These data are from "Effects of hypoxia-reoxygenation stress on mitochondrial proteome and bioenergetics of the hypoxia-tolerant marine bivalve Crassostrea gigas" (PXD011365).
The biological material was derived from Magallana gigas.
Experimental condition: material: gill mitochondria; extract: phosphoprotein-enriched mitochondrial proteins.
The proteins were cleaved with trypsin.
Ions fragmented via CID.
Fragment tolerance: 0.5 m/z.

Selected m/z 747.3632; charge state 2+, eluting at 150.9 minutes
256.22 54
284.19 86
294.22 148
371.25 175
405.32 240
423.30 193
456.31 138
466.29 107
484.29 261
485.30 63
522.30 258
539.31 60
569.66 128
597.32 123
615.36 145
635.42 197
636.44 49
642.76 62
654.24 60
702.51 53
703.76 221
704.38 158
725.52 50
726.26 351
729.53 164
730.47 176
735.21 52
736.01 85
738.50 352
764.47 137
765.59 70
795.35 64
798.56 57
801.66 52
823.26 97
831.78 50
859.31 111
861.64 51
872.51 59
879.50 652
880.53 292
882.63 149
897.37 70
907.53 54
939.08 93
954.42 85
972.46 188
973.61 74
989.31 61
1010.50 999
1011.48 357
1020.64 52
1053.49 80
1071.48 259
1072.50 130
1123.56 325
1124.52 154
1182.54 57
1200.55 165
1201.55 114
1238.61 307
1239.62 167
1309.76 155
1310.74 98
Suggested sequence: SPADLMDELVEFK (99%)
Formula: C66H104N14O23S; Theoretical neutral mass: 1492.7119 Da; Precursor error: -0.1 ppm; Intensity explained: 76%; Bonds covered: 10 of 12; Order taken from the database: S1-P2, F12-K13
Labelled peaks:
256.22 54 b3
284.19 86 unassigned
294.22 148 y2
371.25 175 b4
405.32 240 y3-H2O
423.30 193 y3
456.31 138 a5
466.29 107 b5-H2O
484.29 261 b5
485.30 63 b5 13C
522.30 258 y4
539.31 60 unassigned
569.66 128 unassigned
597.32 123 b6-H2O
615.36 145 b6
635.42 197 y5
636.44 49 y5 13C
642.76 62 unassigned
654.24 60 unassigned
702.51 53 unassigned
703.76 221 unassigned
704.38 158 unassigned
725.52 50 unassigned
726.26 351 unassigned
729.53 164 unassigned
730.47 176 b7
735.21 52 unassigned
736.01 85 unassigned
738.50 352 precursor-H2O(2+)
764.47 137 y6
765.59 70 y6 13C
795.35 64 unassigned
798.56 57 unassigned
801.66 52 unassigned
823.26 97 unassigned
831.78 50 unassigned
859.31 111 b8
861.64 51 unassigned
872.51 59 unassigned
879.50 652 y7
880.53 292 y7 13C
882.63 149 unassigned
897.37 70 unassigned
907.53 54 unassigned
939.08 93 unassigned
954.42 85 b9-H2O
972.46 188 b9
973.61 74 b9 13C
989.31 61 unassigned
1010.50 999 y8
1011.48 357 y8 13C
1020.64 52 unassigned
1053.49 80 b10-H2O
1071.48 259 b10
1072.50 130 b10 13C
1123.56 325 y9
1124.52 154 y9 13C
1182.54 57 b11-H2O
1200.55 165 b11
1201.55 114 b11 13C
1238.61 307 y10
1239.62 167 y10 13C
1309.76 155 y11
1310.74 98 y11 13C